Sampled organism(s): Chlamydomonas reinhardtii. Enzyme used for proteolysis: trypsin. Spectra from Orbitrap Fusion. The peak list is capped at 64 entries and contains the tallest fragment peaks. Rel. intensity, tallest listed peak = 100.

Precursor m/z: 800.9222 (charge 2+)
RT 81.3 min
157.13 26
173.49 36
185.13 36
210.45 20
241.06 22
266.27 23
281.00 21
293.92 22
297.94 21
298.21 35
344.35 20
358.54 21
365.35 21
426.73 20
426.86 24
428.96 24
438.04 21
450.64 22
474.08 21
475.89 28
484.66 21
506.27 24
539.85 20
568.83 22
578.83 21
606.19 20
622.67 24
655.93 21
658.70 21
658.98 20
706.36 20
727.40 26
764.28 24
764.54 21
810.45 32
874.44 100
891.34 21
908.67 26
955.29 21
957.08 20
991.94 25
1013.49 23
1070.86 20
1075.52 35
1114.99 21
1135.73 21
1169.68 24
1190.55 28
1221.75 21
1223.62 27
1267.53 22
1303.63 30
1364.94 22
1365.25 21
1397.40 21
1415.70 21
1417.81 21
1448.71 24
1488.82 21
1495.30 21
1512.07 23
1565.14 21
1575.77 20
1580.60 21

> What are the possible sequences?
ALILDNSPAAEAM[+15.9949]LR, probability 99%

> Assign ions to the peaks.
157.13: a2+ | 185.13: b2+ | 298.21: b3+ | 506.27: y4+ | 706.36: y6+ | 727.40: b7+ | 810.45: y8-CH4SO+ | 874.44: y8+ | 1075.52: y10+ | 1190.55: y11+ | 1303.63: y12+

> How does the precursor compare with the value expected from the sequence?
The theoretical m/z is 800.9218, which gives an error of +0.5 ppm.

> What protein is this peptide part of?
PKD/REJ-like domain-containing protein (CHLRE_07g327950v5, A0A2K3DJN1), residues 1814 to 1828.

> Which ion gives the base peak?
Identity of m/z 874.44: y8+ - the last 8 residues (PAAEAMLR), charge 1+.